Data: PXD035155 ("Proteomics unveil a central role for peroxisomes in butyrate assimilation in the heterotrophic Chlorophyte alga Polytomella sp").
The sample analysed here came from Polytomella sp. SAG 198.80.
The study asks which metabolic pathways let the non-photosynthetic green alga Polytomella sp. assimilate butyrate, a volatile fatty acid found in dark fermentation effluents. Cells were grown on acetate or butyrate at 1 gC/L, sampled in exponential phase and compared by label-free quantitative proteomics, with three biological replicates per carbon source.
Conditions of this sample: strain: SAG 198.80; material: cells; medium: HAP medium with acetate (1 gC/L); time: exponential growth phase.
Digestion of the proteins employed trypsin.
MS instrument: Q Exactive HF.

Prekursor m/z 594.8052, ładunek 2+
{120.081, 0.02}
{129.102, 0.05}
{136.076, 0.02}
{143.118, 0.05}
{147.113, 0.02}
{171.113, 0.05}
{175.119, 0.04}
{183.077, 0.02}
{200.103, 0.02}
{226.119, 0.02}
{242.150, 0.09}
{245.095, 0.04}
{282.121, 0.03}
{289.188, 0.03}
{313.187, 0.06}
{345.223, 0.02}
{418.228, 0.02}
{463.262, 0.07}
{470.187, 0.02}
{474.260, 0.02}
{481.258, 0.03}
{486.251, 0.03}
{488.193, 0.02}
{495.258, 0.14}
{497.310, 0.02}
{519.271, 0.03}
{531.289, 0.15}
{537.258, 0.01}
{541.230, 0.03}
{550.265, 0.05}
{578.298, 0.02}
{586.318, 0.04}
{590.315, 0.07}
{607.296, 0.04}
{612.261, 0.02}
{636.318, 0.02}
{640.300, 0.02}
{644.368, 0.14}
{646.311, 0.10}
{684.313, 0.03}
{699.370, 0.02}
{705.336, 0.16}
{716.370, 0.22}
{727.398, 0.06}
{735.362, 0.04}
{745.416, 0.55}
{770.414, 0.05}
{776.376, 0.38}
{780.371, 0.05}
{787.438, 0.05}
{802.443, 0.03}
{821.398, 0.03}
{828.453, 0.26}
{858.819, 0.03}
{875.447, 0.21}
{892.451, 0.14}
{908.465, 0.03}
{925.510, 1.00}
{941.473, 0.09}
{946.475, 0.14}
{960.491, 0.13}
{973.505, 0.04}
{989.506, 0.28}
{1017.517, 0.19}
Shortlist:
1) AQPM[Oxidation]TLGEAVR - 99%
Modifications: oxidation on M4; Molecular formula: C49H85N15O17S; Calculated monoisotopic mass: 1187.5969 Da; Mass error: -0.8 ppm; Explained intensity: 53%; From protein: glycine--tRNA ligase (PPAR00522_LOCUS5943, A0A7S0YAM2); Residues: 345-355; Measured neutral mass: 1187.596 Da; Order not shown by the fragments: A1-Q2, A9-V10
Peak labels: 175.119 [y1] | 183.077 [b2-NH3] | 200.103 [b2] | 345.223 [y3] | 474.260 [y4] | 486.251 [y9-H2O 2+] | 495.258 [y9 2+] | 531.289 [y5] | 640.300 [b6-H2O] | 644.368 [y6] | 727.398 [y7-H2O] | 745.416 [y7] | 828.453 [y8-CH4SO] | 875.447 [y8-NH3] | 892.451 [y8] | 925.510 [y9-CH4SO] | 989.506 [y9]